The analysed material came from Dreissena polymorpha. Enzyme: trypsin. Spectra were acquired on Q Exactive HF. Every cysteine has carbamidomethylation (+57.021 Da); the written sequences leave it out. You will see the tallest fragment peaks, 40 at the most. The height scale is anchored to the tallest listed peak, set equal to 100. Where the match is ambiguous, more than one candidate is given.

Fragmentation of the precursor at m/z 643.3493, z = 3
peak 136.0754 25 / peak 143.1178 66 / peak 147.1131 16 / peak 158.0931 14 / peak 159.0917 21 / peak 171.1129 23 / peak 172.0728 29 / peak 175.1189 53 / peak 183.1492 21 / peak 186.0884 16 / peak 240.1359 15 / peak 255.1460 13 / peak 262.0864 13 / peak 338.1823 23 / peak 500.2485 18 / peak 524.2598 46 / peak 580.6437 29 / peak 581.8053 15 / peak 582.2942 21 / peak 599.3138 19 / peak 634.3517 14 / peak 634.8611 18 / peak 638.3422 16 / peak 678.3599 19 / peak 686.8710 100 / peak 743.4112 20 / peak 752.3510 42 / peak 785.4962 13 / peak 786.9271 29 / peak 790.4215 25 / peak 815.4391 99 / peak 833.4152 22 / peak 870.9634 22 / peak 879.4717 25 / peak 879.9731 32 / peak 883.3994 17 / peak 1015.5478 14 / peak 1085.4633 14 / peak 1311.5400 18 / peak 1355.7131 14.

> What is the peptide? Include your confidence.
GIQGSLPLSERPALGNYR, 0.99

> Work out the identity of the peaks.
y12^2	686.8710
y15^2	815.4391
a2	143.1178
y1	175.1189
y16^2 isotope	879.9731
internal GN	172.0728
y14^2	786.9271
y16^2	879.4717
Imm-Y	136.0754
y7	790.4215
y2	338.1823
b2	171.1129
y16-NH3^2	870.9634
y13^2	743.4112
y12-NH3^2	678.3599
internal QG	186.0884
y11^2	638.3422
y10^2	581.8053
y12-NH3	1355.7131
y1-NH3	158.0931